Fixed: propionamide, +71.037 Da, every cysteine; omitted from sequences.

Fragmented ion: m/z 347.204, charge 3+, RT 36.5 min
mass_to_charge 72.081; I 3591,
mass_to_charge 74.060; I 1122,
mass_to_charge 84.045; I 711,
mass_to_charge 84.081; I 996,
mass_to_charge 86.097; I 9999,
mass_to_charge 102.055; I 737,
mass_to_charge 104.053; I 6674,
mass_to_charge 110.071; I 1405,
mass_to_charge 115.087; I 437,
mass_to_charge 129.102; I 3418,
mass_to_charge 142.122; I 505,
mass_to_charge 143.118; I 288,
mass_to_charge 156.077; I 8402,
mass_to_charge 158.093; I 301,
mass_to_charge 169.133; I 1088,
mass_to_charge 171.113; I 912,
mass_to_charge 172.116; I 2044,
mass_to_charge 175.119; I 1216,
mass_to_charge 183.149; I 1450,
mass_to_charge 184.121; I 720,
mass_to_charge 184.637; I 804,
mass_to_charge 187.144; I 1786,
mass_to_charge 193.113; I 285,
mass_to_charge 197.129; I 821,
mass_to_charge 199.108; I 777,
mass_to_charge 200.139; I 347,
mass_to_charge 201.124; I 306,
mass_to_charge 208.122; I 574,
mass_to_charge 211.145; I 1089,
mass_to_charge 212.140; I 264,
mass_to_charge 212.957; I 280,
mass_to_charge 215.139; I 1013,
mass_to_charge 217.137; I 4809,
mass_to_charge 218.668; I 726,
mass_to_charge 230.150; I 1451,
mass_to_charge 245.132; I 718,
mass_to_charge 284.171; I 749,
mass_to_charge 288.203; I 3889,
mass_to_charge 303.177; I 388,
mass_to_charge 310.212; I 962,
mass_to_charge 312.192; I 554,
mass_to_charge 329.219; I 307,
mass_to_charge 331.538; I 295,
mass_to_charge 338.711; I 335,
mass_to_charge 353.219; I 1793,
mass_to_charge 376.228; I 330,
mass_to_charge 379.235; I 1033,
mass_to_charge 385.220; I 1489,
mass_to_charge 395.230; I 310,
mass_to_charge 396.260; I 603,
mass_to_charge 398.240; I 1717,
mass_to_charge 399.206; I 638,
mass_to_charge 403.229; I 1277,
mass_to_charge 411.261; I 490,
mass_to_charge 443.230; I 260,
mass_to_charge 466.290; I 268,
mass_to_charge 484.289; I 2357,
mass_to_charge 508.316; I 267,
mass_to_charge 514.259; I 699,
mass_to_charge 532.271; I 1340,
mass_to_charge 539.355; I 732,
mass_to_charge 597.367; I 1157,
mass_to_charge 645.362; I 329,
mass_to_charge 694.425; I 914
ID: MITPLVTKH - confident, 99%
Mods: none
Molecular formula: C47H82N12O12S
Matched intensity: 68%
Species: Bos taurus
Neutral mass: 1038.590 Da
Residues whose order the peaks leave open: M1-I2
Assigned peaks: imm(L/I) (86.097), y1 (156.077), imm(M) (104.053), a2 (217.137), imm(V) (72.081), y4 (484.289), int(IT-CO) (187.144), y7^2+ (398.240), y3 (385.220), int(TK) (230.150), int(PL-CO) (183.149), imm(H) (110.071), y5 (597.367), imm(T) (74.060), int(PL) (211.145), int(IT) (215.139), imm(K-NH3) (84.081), int(PLV) (310.212), y6 (694.425), int(TP-CO) (171.113), int(IT-H2O) (197.129), int(TP) (199.108), y2 (284.171), int(PLVTK) (539.355), b2 (245.132), int(ITP) (312.192), int(TPLV) (411.261), y6-H2O^2+ (338.711), int(VTK) (329.219), int(VT) (201.124), y3^2+ (193.113), int(TK-H2O) (212.140), b4 (443.230)

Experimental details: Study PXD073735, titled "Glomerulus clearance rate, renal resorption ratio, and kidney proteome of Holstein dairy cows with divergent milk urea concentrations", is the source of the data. The material is from Bos taurus. The sample: strain: German Holstein; material: kidney cortex and medulla; medium: total mixed ration, 15% crude protein. Peptides were produced with trypsin as the protease. Data acquired on Q Exactive HF.